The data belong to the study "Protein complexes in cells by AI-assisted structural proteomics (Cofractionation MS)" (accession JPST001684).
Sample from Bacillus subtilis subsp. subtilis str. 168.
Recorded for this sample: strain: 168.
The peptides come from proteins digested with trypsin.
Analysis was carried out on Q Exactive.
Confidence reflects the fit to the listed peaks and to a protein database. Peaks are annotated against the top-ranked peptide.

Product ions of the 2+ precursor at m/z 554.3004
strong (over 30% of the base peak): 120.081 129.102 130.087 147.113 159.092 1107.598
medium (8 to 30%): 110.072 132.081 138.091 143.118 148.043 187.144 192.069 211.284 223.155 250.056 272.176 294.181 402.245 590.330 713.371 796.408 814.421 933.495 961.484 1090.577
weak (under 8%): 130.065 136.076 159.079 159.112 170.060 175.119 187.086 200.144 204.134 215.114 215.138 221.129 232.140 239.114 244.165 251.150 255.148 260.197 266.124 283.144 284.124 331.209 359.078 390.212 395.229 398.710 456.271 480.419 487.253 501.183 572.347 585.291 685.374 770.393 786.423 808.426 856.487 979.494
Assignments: 120.081: imm F, 129.102: y_1-H2O, 130.087: y_1-NH3, 147.113: y_1, 159.092: imm W, 272.176: a_2, 294.181: y_2, 395.229: y_3, 398.710: b_6-H2O(2+), 456.271: b_3, 685.374: a_5, 713.371: b_5, 786.423: a_6, 796.408: b_6-H2O, 808.426: y_6, 814.421: b_6, 933.495: a_7, 961.484: b_7, 1107.598: prec
Possible sequences:
1. WIRQETFK, probability 99%
Mass error: -0.9 ppm
Matched intensity: 62%
Bonds covered: 5 of 7
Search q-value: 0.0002
Taxon: Bacillus subtilis
Residues the ladder does not order: W1-I2, Q4-E5